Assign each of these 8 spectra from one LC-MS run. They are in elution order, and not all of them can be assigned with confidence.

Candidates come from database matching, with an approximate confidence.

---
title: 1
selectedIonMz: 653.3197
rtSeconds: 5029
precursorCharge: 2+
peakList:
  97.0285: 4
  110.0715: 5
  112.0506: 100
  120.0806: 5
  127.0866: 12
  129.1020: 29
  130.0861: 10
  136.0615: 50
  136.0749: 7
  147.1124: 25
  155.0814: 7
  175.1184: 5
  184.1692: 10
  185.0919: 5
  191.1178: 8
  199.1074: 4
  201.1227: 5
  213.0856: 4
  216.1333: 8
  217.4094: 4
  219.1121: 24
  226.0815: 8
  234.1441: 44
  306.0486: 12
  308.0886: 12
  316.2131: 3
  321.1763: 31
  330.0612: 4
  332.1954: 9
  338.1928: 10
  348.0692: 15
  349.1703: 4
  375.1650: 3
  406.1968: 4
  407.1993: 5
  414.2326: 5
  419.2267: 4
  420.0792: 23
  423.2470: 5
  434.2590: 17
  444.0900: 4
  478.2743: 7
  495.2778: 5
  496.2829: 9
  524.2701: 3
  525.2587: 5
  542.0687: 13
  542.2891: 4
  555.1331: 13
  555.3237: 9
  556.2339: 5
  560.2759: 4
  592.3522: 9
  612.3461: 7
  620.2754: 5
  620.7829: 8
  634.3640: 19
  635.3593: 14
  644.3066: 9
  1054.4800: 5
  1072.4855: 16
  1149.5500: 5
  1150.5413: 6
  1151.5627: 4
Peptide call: ETDDVRQIDSK 90%
Calculated mass: 1304.6208 Da
Bonds covered: 4 of 10
Source protein: Periplakin isoform X1 (ppl, A0AC58IPA3)
Position in protein: 764-774
Protein's organism: Danio rerio
Fragment matches:
| m/z | ion |
|---|---|
| 129.1020 | y1-H2O |
| 130.0861 | y1-NH3 |
| 147.1124 | y1 |
| 213.0856 | b2-H2O |
| 216.1333 | y2-H2O |
| 234.1441 | y2 |
| 349.1703 | y3 |
| 423.2470 | y7++ |
| 644.3066 | precursor-H2O++ |
| 1054.4800 | b9-H2O |
| 1072.4855 | b9 |

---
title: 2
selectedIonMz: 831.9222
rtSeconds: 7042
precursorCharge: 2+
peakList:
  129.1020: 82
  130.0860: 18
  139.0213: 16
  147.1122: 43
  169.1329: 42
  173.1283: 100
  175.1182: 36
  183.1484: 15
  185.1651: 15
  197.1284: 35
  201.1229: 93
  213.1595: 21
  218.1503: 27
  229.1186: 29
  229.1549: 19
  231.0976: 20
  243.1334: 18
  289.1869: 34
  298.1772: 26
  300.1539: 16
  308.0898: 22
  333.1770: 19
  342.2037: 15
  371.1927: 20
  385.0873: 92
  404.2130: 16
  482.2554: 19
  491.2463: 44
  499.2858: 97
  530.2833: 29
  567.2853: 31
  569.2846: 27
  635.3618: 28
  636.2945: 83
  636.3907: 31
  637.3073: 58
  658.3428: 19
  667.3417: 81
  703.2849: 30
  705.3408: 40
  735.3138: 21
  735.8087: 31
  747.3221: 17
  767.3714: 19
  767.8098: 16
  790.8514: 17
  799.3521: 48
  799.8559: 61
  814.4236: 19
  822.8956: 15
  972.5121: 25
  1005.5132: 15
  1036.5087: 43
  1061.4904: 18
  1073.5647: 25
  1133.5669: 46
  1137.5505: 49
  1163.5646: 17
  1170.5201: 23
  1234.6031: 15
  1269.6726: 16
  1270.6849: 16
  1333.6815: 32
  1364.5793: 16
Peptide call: SLEPVTGQM[+15.9949]NSTIAAK 90%
Calculated mass: 1661.8294 Da
Bonds covered: 7 of 15
Source protein: Enhancer of mRNA-decapping protein 4 (edc4, Q1LUT1)
Position in protein: 1044-1059
Protein's organism: Danio rerio
Fragment matches:
| m/z | ion |
|---|---|
| 129.1020 | y1-H2O |
| 130.0860 | y1-NH3 |
| 147.1122 | y1 |
| 173.1283 | a2 |
| 201.1229 | b2 |
| 218.1503 | y2 |
| 289.1869 | y3 |
| 298.1772 | int. PVT |
| 569.2846 | y11++ |
| 658.3428 | y13-H2O++ |
| 667.3417 | y13++ |
| 972.5121 | y10-CH4SO |
| 1036.5087 | y10 |
| 1073.5647 | y11-CH4SO |
| 1137.5505 | y11 |
| 1269.6726 | y13-CH4SO |
| 1270.6849 | y13-CH4SO isotope |
| 1333.6815 | y13 |

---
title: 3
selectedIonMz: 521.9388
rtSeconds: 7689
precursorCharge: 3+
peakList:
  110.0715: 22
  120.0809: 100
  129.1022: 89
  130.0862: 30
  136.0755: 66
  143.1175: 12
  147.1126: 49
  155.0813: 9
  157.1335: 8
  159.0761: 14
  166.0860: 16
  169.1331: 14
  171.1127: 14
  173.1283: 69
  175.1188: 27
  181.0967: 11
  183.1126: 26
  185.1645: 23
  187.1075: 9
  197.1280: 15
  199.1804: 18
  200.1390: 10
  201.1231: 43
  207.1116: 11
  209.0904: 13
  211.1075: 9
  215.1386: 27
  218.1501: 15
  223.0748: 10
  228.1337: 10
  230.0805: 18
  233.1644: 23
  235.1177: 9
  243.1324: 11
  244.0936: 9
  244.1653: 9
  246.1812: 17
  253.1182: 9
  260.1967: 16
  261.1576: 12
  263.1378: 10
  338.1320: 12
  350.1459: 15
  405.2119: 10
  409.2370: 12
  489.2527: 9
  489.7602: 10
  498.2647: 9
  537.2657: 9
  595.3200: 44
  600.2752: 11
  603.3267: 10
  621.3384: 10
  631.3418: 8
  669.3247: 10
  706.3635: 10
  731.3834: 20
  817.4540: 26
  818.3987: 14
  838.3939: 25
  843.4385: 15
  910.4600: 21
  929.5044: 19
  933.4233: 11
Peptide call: QPEVTVSDIPHDVK 90%
Calculated mass: 1562.7940 Da
Bonds covered: 5 of 13
Source protein: Secretogranin-2b (scg2b, A0JMK6)
Position in protein: 393-406
Protein's organism: Danio rerio
Fragment matches:
| m/z | ion |
|---|---|
| 110.0715 | Imm-H |
| 129.1022 | y1-H2O |
| 130.0862 | y1-NH3 |
| 147.1126 | y1 |
| 209.0904 | b2-NH3 |
| 246.1812 | y2 |
| 338.1320 | b3-NH3 |
| 498.2647 | y4 |
| 537.2657 | b5-H2O |
| 595.3200 | y5 |
| 838.3939 | b8-H2O |
| 910.4600 | y8 |

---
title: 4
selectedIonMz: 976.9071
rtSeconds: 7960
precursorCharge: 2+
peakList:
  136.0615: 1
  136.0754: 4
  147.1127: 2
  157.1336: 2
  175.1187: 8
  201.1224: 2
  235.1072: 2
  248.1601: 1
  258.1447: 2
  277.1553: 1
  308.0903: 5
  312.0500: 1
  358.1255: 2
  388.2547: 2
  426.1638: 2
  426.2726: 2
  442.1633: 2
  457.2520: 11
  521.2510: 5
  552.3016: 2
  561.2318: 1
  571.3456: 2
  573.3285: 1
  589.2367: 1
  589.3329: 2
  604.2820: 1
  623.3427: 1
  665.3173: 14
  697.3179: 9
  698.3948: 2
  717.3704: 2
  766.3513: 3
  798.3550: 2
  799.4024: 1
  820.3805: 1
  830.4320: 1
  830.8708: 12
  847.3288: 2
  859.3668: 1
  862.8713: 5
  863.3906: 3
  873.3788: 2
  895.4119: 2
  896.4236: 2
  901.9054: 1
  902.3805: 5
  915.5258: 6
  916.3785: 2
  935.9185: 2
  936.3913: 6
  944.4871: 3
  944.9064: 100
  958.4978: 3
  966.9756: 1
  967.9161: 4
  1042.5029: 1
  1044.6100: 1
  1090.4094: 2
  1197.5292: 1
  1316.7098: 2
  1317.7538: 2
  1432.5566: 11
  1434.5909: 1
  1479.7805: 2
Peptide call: [+42.0106]-ADESDMRNELNDM[+15.9949]QAR 90%
Calculated mass: 1951.8000 Da
Bonds covered: 7 of 15
Source protein: Synaptosomal-associated protein 25-B (snap25b, Q6PC54)
Position in protein: 2-17
Protein's organism: Danio rerio
Fragment matches:
| m/z | ion |
|---|---|
| 175.1187 | y1 |
| 358.1255 | b3 |
| 457.2520 | y4-CH4SO |
| 521.2510 | y4 |
| 665.3173 | y11-CH4SO++ |
| 697.3179 | y11++ |
| 766.3513 | y13-CH4SO++ |
| 798.3550 | y13++ |
| 799.4024 | y7-CH4SO |
| 830.8708 | y14-CH4SO++ |
| 847.3288 | b7 |
| 862.8713 | y14++ |
| 863.3906 | y7 |
| 944.9064 | precursor-CH4SO++ |
| 967.9161 | precursor-H2O++ |
| 1090.4094 | b9 |
| 1432.5566 | b12 |

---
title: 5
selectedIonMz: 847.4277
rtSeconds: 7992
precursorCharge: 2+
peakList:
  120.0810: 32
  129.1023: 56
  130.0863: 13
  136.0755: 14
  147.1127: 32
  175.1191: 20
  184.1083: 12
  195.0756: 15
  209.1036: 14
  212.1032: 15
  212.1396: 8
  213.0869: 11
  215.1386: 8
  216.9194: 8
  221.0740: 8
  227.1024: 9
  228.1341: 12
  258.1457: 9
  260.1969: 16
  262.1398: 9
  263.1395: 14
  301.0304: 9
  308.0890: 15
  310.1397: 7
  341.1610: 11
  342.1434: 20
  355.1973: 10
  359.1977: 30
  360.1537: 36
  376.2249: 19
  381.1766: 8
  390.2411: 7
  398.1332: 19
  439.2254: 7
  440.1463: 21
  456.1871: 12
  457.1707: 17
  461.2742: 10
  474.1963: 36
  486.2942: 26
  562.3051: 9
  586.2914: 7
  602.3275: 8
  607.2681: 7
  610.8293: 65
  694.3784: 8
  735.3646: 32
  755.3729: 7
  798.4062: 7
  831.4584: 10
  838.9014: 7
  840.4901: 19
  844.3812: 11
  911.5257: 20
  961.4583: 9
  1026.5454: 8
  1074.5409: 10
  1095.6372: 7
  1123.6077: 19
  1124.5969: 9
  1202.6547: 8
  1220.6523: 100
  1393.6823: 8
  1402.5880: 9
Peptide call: NPFDPPDAPEKPEIK 99%
Calculated mass: 1692.8359 Da
Bonds covered: 9 of 14
Source protein: Titin isoform X1 (ttn.2, A0AC58GHF7)
Position in protein: 13591-13605
Protein's organism: Danio rerio
Fragment matches:
| m/z | ion |
|---|---|
| 120.0810 | Imm-F |
| 129.1023 | y1-H2O |
| 130.0863 | y1-NH3 |
| 147.1127 | y1 |
| 184.1083 | a2 |
| 195.0756 | b2-NH3 |
| 212.1032 | b2 |
| 213.0869 | int. DP |
| 227.1024 | int. PE |
| 258.1457 | int. EK |
| 260.1969 | y2 |
| 310.1397 | int. DPP |
| 341.1610 | b3-H2O |
| 342.1434 | b3-NH3 |
| 355.1973 | int. PEK |
| 360.1537 | int. PFD |
| 381.1766 | int. PPDA |
| 456.1871 | b4-H2O |
| 457.1707 | b4-NH3 |
| 474.1963 | b4 |
| 486.2942 | y4 |
| 562.3051 | y10++ |
| 607.2681 | int. PPDAPE |
| 610.8293 | y11++ |
| 694.3784 | int. PEKPEI |
| 838.9014 | precursor-NH3++ |
| 840.4901 | y7 |
| 911.5257 | y8 |
| 1026.5454 | y9 |
| 1123.6077 | y10 |
| 1202.6547 | y11-H2O |
| 1220.6523 | y11 |

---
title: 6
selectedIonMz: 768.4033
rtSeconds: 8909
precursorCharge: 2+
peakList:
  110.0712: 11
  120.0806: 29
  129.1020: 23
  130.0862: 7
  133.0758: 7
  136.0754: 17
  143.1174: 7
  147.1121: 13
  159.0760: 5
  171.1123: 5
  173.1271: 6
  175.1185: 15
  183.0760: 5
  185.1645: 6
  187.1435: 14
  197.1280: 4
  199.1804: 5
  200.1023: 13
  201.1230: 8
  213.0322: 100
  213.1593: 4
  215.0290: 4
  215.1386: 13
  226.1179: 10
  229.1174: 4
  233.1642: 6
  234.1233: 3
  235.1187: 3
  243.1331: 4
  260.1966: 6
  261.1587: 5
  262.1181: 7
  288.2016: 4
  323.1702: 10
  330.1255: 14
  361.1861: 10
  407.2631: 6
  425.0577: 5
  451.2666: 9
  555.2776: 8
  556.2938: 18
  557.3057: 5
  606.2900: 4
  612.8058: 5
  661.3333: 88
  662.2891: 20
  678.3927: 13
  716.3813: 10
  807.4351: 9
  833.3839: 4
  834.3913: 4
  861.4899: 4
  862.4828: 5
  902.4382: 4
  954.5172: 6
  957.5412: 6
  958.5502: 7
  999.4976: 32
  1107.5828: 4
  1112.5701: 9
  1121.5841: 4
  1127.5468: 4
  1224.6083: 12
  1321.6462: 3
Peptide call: LTPPQPADAWQGVR 99%
Calculated mass: 1534.7892 Da
Bonds covered: 7 of 13
Source protein: Uncharacterized protein ces2b (ces2b, A0A8M9PZ17)
Position in protein: 596-609
Protein's organism: Danio rerio
Fragment matches:
| m/z | ion |
|---|---|
| 175.1185 | y1 |
| 187.1435 | a2 |
| 197.1280 | b2-H2O |
| 215.1386 | b2 |
| 323.1702 | int. PPQ |
| 555.2776 | y10-H2O++ |
| 606.2900 | int. PPQPAD |
| 612.8058 | y11++ |
| 661.3333 | y12++ |
| 716.3813 | y6 |
| 902.4382 | y8 |
| 999.4976 | y9 |
| 1127.5468 | y10 |
| 1224.6083 | y11 |
| 1321.6462 | y12 |

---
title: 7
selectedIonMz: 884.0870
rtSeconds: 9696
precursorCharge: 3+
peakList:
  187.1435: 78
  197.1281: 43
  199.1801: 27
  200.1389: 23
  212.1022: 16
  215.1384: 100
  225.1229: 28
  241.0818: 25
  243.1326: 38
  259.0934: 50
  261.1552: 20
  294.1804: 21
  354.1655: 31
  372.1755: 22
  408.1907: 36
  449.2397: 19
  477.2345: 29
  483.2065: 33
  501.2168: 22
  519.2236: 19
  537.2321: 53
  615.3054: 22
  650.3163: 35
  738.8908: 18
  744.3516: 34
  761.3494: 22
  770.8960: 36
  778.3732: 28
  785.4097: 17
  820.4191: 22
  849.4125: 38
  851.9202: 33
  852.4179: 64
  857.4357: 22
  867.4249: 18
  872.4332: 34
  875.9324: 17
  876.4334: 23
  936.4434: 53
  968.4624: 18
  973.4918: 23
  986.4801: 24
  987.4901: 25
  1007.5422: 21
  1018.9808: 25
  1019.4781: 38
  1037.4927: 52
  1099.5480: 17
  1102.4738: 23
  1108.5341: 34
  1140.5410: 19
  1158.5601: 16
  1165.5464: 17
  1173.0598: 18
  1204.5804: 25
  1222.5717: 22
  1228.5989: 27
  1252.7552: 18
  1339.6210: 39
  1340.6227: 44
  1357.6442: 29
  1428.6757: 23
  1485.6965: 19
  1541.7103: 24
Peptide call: ELEELSERLEEAGGATSAQIEM[+15.9949]NK 50% / ELEEISERLEEAGGATSAQIEM[+15.9949]NK 50%
These differ only by I and L, which have the same mass.
Fragment matches (best match):
| m/z | ion |
|---|---|
| 215.1384 | a2 |
| 225.1229 | b2-H2O |
| 241.0818 | int. EE-H2O |
| 243.1326 | b2 |
| 259.0934 | int. EE |
| 261.1552 | y2 |
| 354.1655 | b3-H2O |
| 372.1755 | b3 |
| 408.1907 | y3 |
| 483.2065 | b4-H2O |
| 501.2168 | b4 |
| 519.2236 | y4-H2O |
| 537.2321 | y4 |
| 650.3163 | y5 |
| 761.3494 | y6-NH3 |
| 778.3732 | y6 |
| 785.4097 | y7-CH4SO |
| 849.4125 | y7 |
| 936.4434 | y8 |
| 968.4624 | b8-H2O |
| 973.4918 | y9-CH4SO |
| 986.4801 | b8 |
| 987.4901 | b8 isotope |
| 1018.9808 | y19++ |
| 1019.4781 | y9-H2O |
| 1037.4927 | y9 |
| 1099.5480 | b9 |
| 1108.5341 | y10 |
| 1165.5464 | y11 |
| 1222.5717 | y12 |
| 1228.5989 | b10 |
| 1339.6210 | b11-H2O |
| 1340.6227 | b11-NH3 |
| 1357.6442 | b11 |
| 1428.6757 | b12 |
| 1485.6965 | b13 |

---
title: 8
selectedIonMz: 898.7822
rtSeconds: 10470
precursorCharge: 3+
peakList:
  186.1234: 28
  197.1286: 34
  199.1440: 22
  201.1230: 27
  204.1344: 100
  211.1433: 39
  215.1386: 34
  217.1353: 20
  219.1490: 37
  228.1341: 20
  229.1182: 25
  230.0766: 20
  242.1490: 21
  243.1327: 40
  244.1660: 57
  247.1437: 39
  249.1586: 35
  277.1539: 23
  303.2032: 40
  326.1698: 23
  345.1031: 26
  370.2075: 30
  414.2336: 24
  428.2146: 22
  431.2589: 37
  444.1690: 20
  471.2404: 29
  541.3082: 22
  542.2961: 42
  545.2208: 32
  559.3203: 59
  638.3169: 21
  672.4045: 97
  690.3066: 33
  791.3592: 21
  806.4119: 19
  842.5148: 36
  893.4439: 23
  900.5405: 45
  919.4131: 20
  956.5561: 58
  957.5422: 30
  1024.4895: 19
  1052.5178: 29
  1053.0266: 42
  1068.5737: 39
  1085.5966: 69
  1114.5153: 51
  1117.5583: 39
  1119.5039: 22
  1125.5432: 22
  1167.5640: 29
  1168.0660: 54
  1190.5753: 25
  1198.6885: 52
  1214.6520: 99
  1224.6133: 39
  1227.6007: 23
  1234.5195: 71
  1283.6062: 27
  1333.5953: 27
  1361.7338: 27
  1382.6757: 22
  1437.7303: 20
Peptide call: VVNDDFTQEADVYIENGIIQQVGK 99%
Calculated mass: 2693.3184 Da
Bonds covered: 17 of 23
Source protein: Collapsin response mediator protein 5.1 (dpysl5a, Q52PJ7)
Position in protein: 17-40
Protein's organism: Danio rerio
Fragment matches:
| m/z | ion |
|---|---|
| 186.1234 | y2-H2O |
| 199.1440 | b2 |
| 204.1344 | y2 |
| 215.1386 | int. IE-CO |
| 228.1341 | int. QV |
| 230.0766 | int. ND |
| 242.1490 | int. IQ |
| 243.1327 | int. IE |
| 249.1586 | int. YI-CO |
| 277.1539 | int. YI |
| 303.2032 | y3 |
| 345.1031 | int. NDD |
| 370.2075 | int. IQQ |
| 414.2336 | y4-NH3 |
| 428.2146 | b4 |
| 431.2589 | y4 |
| 542.2961 | y5-NH3 |
| 559.3203 | y5 |
| 672.4045 | y6 |
| 690.3066 | b6 |
| 791.3592 | b7 |
| 842.5148 | y8 |
| 919.4131 | b8 |
| 956.5561 | y9 |
| 1068.5737 | y10-NH3 |
| 1085.5966 | y10 |
| 1119.5039 | b10 |
| 1125.5432 | y20-NH3++ |
| 1198.6885 | y11 |
| 1234.5195 | b11 |
| 1333.5953 | b12 |
| 1361.7338 | y12 |

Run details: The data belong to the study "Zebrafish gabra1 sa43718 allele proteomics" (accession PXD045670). Derived from Danio rerio. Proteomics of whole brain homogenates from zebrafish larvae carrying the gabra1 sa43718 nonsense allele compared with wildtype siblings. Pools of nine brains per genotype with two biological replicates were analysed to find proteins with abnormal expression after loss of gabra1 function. Recorded for this sample: material: whole brain homogenate. The peptides come from proteins digested with trypsin. For these measurements the instrument was Q Exactive.